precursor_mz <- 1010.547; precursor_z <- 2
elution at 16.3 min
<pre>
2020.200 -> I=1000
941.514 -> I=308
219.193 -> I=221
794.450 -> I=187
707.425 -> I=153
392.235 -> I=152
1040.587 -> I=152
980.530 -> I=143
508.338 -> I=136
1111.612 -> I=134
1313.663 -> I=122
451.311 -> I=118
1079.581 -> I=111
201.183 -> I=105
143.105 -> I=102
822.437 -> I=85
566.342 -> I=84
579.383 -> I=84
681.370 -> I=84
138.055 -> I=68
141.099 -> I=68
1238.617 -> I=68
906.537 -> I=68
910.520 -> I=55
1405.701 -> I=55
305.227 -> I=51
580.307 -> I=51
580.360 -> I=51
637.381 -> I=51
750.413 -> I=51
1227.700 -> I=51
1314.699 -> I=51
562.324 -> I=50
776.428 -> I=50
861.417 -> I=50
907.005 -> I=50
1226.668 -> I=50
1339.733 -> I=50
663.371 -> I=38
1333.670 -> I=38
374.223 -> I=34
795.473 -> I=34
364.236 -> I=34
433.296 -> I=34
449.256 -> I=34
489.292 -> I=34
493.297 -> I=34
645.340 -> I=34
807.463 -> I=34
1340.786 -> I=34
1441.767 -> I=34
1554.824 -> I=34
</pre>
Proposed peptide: [iTRAQ8plex]-STSTLFVASDQAGK[iTRAQ8plex]
Posterior probability: 0.99
Elemental formula: C74[13C]14H146N22[15N]2O29
Calculated monoisotopic mass: 2019.1098 Da
Share of listed intensity explained: 44%
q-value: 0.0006
Precursor neutral mass: 2019.079 Da
Fragment annotation:
941.514 → b6
794.450 → b5
707.425 → y4
392.235 → b1
1040.587 → b7
980.530 → y7
508.338 → y2
1111.612 → b8
1313.663 → b10
451.311 → y1
1079.581 → y8
579.383 → y3
681.370 → b4
562.324 → b3-H2O
776.428 → b5-H2O
1226.668 → y9
1339.733 → y10
663.371 → b4-H2O
493.297 → b2
1441.767 → b11

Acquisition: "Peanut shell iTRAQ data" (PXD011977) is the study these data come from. Sampled organism(s): Arachis hypogaea. Proteomic identification and quantitation of peanut shells under different treatment conditions. Samples were iTRAQ-labelled, pooled into two multiplexed sets, and each set was separated into high-pH reversed-phase fractions analysed by LC-MS/MS. The sample: run type: fraction series; material: shell; extract: high-pH reversed-phase peptide fraction; itraq channels: mixed treatment conditions. Digestion of the proteins employed trypsin. Acquired on TripleTOF 5600.